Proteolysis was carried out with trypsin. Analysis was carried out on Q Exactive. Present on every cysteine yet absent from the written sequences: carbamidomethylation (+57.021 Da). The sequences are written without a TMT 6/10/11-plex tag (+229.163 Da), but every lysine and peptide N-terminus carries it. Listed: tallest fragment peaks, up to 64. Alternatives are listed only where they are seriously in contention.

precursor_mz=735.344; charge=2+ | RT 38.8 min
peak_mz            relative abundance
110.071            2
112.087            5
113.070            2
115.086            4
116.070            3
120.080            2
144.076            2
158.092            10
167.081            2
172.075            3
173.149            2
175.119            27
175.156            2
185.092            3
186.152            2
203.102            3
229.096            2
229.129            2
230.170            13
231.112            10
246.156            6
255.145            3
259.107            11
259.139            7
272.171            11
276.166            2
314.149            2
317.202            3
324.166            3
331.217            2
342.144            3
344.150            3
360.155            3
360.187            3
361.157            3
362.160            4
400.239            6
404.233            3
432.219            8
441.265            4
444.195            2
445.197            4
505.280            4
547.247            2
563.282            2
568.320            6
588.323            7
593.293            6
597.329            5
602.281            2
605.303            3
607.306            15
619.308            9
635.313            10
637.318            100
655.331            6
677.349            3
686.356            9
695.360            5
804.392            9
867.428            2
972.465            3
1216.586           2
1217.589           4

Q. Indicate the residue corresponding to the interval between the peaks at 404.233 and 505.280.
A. Difference 101.047, in line with threonine (T) (residue mass 101.048).

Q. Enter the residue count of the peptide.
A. 11 residues in total.

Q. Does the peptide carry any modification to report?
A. Yes, the peptide is modified: phosphorylation on S9.

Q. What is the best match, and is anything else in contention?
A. SSTPSDINS[+79.9663]PR, probability 99%

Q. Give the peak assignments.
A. imm R-NH3 112.087, y1-NH3 158.092, y1 175.119, whole tag 230.170, y2-NH3 255.145, y2 272.171, b1 317.202, b2 404.233, b3 505.280, y5-H3PO4 568.320, p-H3PO4++ 686.356, b6 804.392, y8-H3PO4 867.428

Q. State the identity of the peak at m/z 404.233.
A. What appears at m/z 404.233 is b2, namely the first 2 residues (SS), charge 1+.